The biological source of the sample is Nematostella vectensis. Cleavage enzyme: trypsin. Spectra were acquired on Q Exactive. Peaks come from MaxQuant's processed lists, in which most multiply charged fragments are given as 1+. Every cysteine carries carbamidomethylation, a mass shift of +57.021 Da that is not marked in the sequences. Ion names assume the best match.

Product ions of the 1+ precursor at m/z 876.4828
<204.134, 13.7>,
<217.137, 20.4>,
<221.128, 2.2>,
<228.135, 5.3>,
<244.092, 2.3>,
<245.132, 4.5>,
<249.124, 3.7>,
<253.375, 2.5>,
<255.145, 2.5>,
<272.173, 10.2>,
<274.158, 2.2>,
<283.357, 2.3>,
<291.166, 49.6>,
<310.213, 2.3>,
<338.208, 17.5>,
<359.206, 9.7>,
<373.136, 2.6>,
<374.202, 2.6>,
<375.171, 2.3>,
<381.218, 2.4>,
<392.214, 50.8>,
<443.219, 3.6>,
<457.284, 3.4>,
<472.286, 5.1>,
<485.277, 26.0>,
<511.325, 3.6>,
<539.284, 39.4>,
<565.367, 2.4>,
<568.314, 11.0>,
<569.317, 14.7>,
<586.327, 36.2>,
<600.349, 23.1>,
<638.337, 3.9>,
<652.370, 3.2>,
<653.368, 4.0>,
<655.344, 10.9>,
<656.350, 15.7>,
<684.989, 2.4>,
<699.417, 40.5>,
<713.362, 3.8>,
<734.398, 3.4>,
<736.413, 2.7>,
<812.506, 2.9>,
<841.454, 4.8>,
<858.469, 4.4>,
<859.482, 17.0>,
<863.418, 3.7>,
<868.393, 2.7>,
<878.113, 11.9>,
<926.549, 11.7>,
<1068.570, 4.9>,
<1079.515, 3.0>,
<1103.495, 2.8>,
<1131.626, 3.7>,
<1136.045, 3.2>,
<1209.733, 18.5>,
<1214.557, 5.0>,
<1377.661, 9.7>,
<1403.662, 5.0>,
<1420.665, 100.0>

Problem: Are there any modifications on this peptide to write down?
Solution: Yes. What should be reported: cyclisation to pyroglutamate on the N-terminus.

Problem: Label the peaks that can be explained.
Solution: 204.134 (y2 +GK) | 291.166 (y3 +S) | 392.214 (y4 +T) | 539.284 (y5 +F) | 652.370 (y6 +L) | 338.208 (b3 +(-17.03)-QLL) | 485.277 (b4 +F) | 586.327 (b5 +T) | 374.202 (y4-H2O) | 568.314 (b5-H2O) | 655.344 (b6-H2O) | 310.213 (a3) | 457.284 (a4) | 858.469 (prec-H2O)

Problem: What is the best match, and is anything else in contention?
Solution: (-17.03)-QLLFTSGK
How sure: 99%

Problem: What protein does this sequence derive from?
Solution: Fructose-bisphosphate aldolase (NEMVEDRAFT_v1g244812, A7SF13), residues 58 to 65.

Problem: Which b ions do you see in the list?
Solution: b3, b4 and b5.

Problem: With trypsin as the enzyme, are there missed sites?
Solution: No.